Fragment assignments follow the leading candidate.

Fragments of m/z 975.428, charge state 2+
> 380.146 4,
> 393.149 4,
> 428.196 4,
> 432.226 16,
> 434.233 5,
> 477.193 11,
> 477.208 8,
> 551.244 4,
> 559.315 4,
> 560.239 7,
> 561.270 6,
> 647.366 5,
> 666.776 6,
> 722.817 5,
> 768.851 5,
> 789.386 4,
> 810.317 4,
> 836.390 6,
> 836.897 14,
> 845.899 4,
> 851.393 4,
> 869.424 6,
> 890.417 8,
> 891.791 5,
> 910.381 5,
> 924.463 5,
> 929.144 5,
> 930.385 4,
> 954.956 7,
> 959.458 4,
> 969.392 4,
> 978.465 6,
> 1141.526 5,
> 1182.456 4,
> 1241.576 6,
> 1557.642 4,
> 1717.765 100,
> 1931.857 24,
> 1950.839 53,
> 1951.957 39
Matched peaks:
380.146 → internal SYE
432.226 → y4
561.270 → y5
789.386 → y7
890.417 → y8
1241.576 → y11
1717.765 → y15
Best match: TMPSYETSYTLDEPMGK
Probability correct: 0.90
PTMs: none
Calculated mass: 1948.8434 Da
Matched intensity: 34%
Bond coverage: 6 of 16
Observed mass: 1948.841 Da
Order not fixed by the main ion series: T1-M2, P3-E6, T7-Y9, L11-D12, P14-K17

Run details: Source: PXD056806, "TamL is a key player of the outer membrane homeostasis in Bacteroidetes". Sample organism: Flavobacterium johnsoniae. Sample details: medium: CYE medium. The proteins underwent trypsin digestion. MS instrument: timsTOF Pro.